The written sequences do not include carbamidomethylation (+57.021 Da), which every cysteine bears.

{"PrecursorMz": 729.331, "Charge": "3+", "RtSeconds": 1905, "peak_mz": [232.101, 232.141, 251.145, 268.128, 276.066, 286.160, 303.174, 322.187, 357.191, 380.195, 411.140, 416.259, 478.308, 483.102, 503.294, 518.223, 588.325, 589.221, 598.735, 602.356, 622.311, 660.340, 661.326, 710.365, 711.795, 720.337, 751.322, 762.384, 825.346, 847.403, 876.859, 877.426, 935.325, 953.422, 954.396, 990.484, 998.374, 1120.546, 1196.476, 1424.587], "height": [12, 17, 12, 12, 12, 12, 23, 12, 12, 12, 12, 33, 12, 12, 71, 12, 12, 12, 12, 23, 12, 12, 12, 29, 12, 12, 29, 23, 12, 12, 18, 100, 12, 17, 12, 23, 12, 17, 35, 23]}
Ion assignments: 232.141 y(2) +GR, 303.174 y(3) +A, 416.259 y(4) +I, 503.294 y(5) +S, 602.356 y(6) +V, 762.384 y(7) +C, 877.426 y(8) +D, 990.484 y(9) +I, 847.403 y(15)++, 251.145 b(2) +HL, 322.187 b(3) +A, 622.311 b(6) +NGE, 751.322 b(7) +E, 953.422 b(9) +SD, 1196.476 b(11) +NE, 598.735 b(11)++, 1424.587 b(13) +ID, 286.160 y(3)-NH3, 876.859 b(16)-H2O++, 276.066 internal DC
Sequence: HLANGEESDNEIDCVSIAGR - firm
Matched intensity: 67%
Bonds covered: 14 of 19
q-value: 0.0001
Taxon: Arabidopsis thaliana
Neutral mass: 2184.971 Da

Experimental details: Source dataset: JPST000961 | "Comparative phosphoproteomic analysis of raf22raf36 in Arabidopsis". Origin (species): Arabidopsis thaliana. Enzymatic digestion was performed using trypsin. Instrument of acquisition: TripleTOF 5600.